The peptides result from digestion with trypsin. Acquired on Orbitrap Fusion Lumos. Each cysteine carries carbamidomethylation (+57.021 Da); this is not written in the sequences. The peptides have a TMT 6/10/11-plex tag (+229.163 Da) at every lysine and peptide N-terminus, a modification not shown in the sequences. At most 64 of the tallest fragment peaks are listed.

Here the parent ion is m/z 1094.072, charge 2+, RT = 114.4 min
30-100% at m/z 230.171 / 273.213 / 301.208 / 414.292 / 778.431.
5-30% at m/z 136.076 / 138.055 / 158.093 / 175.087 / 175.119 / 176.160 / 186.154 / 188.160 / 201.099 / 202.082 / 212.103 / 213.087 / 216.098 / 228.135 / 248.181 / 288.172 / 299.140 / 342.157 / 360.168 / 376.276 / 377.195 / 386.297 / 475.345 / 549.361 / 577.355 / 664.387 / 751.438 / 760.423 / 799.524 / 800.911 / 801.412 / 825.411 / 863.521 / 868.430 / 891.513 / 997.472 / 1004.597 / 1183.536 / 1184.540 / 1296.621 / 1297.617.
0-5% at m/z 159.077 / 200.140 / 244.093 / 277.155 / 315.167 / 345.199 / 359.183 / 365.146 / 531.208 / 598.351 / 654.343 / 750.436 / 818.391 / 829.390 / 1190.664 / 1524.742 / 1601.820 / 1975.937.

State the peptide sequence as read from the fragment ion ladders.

From precursor m/z 1094.072 and charge 2+, the neutral mass comes to 2186.129 Da.

y series (read from the C-terminus; start 19.018, water plus a proton):
y1 175.119: +156.101 = R
y 377.195: +202.076 = a gap, perhaps A + M, or D + S, or T + T
y 868.430: +491.235 = an unresolved gap
y 997.472: +129.042 = E
y 1183.536: +186.064 = a gap, perhaps W, or A + D, or E + G
y 1296.621: +113.085 = L/I
What is left from the last y ion to MH+: 890.52 = an unresolved gap

From a start of one proton (1.007), the b ions read from the N-terminal end:
b1 301.208: +300.201 = A with the terminal +229.16
b2 414.292: +113.084 = L/I
b3 577.355: +163.063 = Y
b4 664.387: +87.032 = S
b5 778.431: +114.044 = N
b6 891.513: +113.082 = L/I
b7 1004.597: +113.084 = L/I
b 1190.664: +186.067 = a gap, perhaps W, or A + D, or E + G

Sequence with mass gaps: ALYSNLL[gap 186.067]E[gap 491.235][gap 202.076]R. I and L are not distinguished.

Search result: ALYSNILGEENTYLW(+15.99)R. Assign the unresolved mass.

The gap of 186.067 is GE, calculated 186.064.
The gap of 491.235 is NTYL, calculated 491.238.
The gap of 202.076 is W(+15.99), calculated 202.074.
Whole peptide: calculated 2186.121 Da, measured 2186.129.

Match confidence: probable
Matched peaks: Y immonium 136.076; y_1-NH3 158.093; y_1 175.119; int NI-CO 200.140; int SN 202.082; int NT 216.098; int NI 228.135; tag ion 230.171; int EN 244.093; a_1 273.213; int LY 277.155; b_1 301.208; int SNI 315.167; y_2-H2O 359.183; y_2-NH3 360.168; int YSN 365.146; y_2 377.195; a_2 386.297; b_2 414.292; a_3 549.361; b_3 577.355; b_4 664.387; a_5 750.436; b_5-H2O 760.423; b_5 778.431; a_6 863.521; y_6 868.430; b_6 891.513; y_7 997.472; b_7 1004.597; y_9 1183.536; y_9 iso1 1184.540; b_9 1190.664; y_10 1296.621; y_10 iso1 1297.617